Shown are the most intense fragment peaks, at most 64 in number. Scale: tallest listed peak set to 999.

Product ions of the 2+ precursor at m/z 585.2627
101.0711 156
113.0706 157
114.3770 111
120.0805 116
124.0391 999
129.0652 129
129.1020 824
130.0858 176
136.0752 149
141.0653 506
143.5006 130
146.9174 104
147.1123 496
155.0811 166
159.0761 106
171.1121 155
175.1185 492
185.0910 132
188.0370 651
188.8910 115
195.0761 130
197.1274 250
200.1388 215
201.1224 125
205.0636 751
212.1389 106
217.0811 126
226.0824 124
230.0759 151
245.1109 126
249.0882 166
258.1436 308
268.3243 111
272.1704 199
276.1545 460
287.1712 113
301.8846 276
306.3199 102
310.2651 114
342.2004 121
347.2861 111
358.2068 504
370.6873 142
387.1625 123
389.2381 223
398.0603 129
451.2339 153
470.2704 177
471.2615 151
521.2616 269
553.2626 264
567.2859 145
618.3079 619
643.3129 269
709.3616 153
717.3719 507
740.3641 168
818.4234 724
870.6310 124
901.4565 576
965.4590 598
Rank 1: GM[Oxidation]M[Oxidation]TVNDIEK
Confidence: very strong
Runners-up: -
Modifications: oxidation on M2 and oxidation on M3
Monoisotopic mass: 1168.5104 Da
Cleavages seen: 7 of 9
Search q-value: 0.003
Measured neutral mass: 1168.511 Da
Order taken from the database: G1-M2, N6-D7
Peaks accounted for: y1-H2O (129.1020), b2 (205.0636), y7 (818.4234), y5 (618.3079), y8 (965.4590), y8-CH4SO (901.4565), y6 (717.3719), b2-CH4SO (141.0653), y1 (147.1123), y2 (276.1545), y2-H2O (258.1436), parent-CH4SO^2+ (553.2626), y3 (389.2381), y1-NH3 (130.0858)

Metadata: For digestion, trypsin was used. What were the spectra measured on? Q Exactive HF.